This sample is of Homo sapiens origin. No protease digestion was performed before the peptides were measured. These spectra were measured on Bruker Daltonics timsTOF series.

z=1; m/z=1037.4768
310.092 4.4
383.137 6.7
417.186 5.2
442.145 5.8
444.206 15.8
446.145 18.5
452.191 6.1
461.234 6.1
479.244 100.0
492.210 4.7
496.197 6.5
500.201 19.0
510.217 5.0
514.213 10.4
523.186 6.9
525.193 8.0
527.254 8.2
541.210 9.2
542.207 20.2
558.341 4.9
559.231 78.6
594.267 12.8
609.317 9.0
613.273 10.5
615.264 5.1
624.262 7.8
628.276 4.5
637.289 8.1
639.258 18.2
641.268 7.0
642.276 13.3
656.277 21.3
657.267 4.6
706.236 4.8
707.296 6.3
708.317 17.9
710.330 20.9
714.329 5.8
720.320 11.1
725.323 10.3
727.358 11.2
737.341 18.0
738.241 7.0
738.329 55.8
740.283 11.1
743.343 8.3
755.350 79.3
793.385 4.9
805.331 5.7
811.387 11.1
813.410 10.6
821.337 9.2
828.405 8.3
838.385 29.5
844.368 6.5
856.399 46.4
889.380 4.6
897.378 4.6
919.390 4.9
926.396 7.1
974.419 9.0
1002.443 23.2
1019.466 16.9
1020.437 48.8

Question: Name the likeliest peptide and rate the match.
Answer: LTDNDPVTY, firm, 99%

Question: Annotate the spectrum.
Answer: b_4 444.206, int(TDND) 446.145, y_4-H2O 461.234, y_4 479.244, b_5-H2O 541.210, b_5-NH3 542.207, b_5 559.231, y_5 594.267, b_6-NH3 639.258, b_6 656.277, y_6 708.317, a_7 727.358, b_7-H2O 737.341, b_7-NH3 738.329, b_7 755.350, y_7-H2O 805.331, a_8 828.405, b_8-H2O 838.385, b_8 856.399, prec-H2O 1019.466, prec-NH3 1020.437

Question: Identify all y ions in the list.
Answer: y4, y5 and y6.

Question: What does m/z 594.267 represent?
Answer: m/z 594.267 represents y_5, namely the last 5 residues (DPVTY), charge 1+.